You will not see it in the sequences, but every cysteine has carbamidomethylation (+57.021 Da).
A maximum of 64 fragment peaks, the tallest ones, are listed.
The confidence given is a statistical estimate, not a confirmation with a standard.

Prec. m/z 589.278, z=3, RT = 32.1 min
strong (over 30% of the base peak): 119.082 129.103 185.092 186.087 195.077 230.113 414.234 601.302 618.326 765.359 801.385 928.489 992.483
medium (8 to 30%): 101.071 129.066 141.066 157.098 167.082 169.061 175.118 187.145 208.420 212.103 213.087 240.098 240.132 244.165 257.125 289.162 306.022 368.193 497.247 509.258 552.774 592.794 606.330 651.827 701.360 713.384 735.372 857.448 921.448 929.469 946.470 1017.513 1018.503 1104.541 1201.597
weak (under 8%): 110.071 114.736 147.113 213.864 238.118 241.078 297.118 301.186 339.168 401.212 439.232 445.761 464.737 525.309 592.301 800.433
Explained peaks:
175.118 → y1
1017.513 → y9
509.258 → y9^2+
1104.541 → y10
552.774 → y10^2+
1201.597 → y11
601.302 → y11^2+
592.301 → y11-H2O^2+
592.794 → y11-NH3^2+
101.071 → a1
Interpretation: QYLCPSQQSAEDLAR
Assignment confidence: high
Mods: only the fixed ones; Backbone bonds with an ion: 4 of 14; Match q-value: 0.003; From protein: Glycine receptor subunit beta (GLRB, P48167); Position in protein: 36-50; Protein's organism: Homo sapiens; Measured neutral mass: 1764.812 Da; Residues whose order the peaks leave open: Q1-C4, Q7-A14

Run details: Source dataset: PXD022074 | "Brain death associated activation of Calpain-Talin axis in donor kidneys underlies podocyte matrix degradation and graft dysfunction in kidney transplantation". Origin (species): Homo sapiens. Sample details: run type: fraction series; material: kidney cortex biopsy, pooled; fraction: gel slice 04. Enzymatic digestion was performed using trypsin. Acquired on Q Exactive HF.